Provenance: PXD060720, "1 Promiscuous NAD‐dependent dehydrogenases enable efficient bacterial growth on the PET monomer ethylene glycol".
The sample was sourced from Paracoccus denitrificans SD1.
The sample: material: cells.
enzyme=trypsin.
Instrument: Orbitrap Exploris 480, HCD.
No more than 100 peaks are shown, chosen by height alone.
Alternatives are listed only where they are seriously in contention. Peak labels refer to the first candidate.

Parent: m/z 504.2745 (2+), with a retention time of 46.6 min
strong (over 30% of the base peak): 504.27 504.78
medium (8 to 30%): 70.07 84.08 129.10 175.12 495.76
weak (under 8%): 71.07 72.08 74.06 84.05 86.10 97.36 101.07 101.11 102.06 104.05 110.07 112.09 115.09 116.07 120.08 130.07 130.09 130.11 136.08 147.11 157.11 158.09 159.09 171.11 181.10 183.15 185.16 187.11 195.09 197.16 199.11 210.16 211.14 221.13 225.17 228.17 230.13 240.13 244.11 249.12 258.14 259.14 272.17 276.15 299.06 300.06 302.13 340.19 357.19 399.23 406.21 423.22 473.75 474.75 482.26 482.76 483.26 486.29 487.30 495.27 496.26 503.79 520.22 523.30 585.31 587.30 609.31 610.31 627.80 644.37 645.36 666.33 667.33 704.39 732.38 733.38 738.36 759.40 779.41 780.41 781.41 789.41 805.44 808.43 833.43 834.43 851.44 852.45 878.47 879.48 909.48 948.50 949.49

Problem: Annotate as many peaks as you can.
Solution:
175.12: y1+
609.31: y4+
738.36: y5+
851.44: y6+
399.23: b3+
585.31: b4+
732.38: b5+
833.43: b6+
157.11: y1-H2O+
158.09: y1-NH3+
259.14: y2-NH3+
406.21: y3-NH3+
805.44: a6+
495.27: prec-H2O++
495.76: prec-NH3++
504.27: prec++
74.06: imm. T
84.05: imm. E-H2O
86.10: imm. L/I
102.06: imm. E
112.09: imm. R-NH3
120.08: imm. F
159.09: imm. W
496.26: prec-NH3++ M+1
504.78: prec++ M+1
733.38: b5+ M+1
852.45: y6+ M+1

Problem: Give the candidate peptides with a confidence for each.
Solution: {"RIEWFTR": "99%"}
Apparently also in the isolation window: KVIGWFEK [z=2] - y1+ 147.11, b2+ 228.17, y2+ 276.15, y3+ 423.22, y5+ 666.33, y6+ 779.41, y7+ 878.47